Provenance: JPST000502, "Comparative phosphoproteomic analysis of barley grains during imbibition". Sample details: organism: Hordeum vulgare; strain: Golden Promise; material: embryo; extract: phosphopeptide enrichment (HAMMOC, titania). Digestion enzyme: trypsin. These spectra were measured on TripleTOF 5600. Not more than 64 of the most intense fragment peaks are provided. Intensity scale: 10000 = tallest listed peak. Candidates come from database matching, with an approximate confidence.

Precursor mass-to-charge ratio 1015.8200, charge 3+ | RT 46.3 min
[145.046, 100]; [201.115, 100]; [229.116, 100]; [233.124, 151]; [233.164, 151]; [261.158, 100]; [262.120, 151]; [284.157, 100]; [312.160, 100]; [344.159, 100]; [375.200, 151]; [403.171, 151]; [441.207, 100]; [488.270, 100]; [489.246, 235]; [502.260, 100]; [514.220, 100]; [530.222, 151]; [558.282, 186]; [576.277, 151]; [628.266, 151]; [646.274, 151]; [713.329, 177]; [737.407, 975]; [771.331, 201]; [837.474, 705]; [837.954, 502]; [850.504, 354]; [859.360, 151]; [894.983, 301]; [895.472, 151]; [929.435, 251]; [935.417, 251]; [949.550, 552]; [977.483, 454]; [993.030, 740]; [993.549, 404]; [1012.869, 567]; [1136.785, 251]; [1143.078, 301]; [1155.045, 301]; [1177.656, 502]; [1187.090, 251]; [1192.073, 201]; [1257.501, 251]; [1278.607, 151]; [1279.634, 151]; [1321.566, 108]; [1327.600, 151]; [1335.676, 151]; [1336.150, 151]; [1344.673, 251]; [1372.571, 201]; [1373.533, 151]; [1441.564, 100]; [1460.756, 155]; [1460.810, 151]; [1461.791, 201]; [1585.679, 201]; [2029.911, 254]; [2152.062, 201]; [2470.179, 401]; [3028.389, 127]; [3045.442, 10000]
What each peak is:
| m/z | ion |
|---|---|
| 737.407 | y6 |
| 850.504 | y7 +L |
| 949.550 | y8 +V |
| 1177.656 | y10 +EV |
| 1460.810 | y13 +PAD |
| 837.474 | y15++ +GR |
| 894.983 | y16++ +D |
| 993.030 | y18++ +PV |
| 2152.062 | y19 +S(+79.97) |
| 1192.073 | y22++ +GSS |
| 2470.179 | y23 +S |
| 1336.150 | y25++ +NS |
| 261.158 | b2 +IF |
| 375.200 | b3 +N |
| 489.246 | b4 +N |
| 576.277 | b5 +S |
| 1257.501 | b12 |
| 1585.679 | b15 +DGR |
| 1155.045 | b22++ |
| 1143.078 | y22-H3PO4++ |
| 1327.600 | y25-NH3++ |
| 646.274 | b6-NH3 |
| 233.164 | a2 |
| 3045.442 | p |
Matches: {"IFNNSSGSSS(+79.97)PVDGRPADEVVLPNTLHR": "75%", "IFNNSSGS(+79.97)SSPVDGRPADEVVLPNTLHR": "15%", "IFNNSSGSS(+79.97)SPVDGRPADEVVLPNTLHR": "10%"}
These differ only in where the modification sits.
Measured neutral mass: 3044.438 Da